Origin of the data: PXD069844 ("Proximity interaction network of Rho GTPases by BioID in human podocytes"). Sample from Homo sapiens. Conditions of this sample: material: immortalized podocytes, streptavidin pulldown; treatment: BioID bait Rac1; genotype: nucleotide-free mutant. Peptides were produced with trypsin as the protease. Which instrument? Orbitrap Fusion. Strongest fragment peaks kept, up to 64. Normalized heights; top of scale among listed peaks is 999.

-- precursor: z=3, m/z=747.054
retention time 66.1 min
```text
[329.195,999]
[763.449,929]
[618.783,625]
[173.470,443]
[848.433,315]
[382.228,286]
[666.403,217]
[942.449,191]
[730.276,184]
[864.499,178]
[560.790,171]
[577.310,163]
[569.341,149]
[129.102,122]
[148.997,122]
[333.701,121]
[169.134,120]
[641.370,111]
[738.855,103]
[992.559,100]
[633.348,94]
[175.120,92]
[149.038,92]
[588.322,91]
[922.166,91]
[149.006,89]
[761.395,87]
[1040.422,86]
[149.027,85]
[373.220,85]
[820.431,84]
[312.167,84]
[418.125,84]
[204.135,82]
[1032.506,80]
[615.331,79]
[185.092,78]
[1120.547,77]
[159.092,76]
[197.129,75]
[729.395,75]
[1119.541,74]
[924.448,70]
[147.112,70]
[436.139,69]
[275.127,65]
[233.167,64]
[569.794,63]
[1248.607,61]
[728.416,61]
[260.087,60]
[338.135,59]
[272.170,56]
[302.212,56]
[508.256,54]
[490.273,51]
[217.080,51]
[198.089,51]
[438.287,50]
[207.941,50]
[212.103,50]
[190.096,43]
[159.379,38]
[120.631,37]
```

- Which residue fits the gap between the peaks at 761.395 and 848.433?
  The gap comes to 87.038. The residue that fits is serine (S), residue mass 87.032.

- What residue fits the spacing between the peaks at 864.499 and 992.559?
  The gap is 128.060, which matches glutamine (Q), residue mass 128.059.

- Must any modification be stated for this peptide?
  No reportable modification.

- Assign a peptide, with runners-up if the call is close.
  - RFSVSPSSPSSQQTPPPVTPR [0.99]

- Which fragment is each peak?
  763.45 = y7 | 848.43 = b8 | 382.23 = y7^2 | 666.40 = y6 | 864.50 = y8 | 577.31 = b5 | 569.34 = y5 | 333.70 = y6^2 | 738.86 = b14^2 | 992.56 = y9 | 175.12 = y1 | 761.40 = b7 | 373.22 = y3 | 820.43 = a8 | 1032.51 = b10 | 1120.55 = b11 iso1 | 1119.54 = b11 | 272.17 = y2 | 508.26 = b10-17^2 | 490.27 = b4

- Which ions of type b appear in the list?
  b4, b5, b7, b8, b10, b11 and b14.

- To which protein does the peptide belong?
  Dedicator of cytokinesis protein 1 (DOCK1, Q14185), residues 1754 to 1774.

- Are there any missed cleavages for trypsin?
  1, after R1.

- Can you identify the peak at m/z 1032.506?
  m/z 1032.506 is assigned as b10, that is, the first 10 residues (RFSVSPSSPS), charge 1+.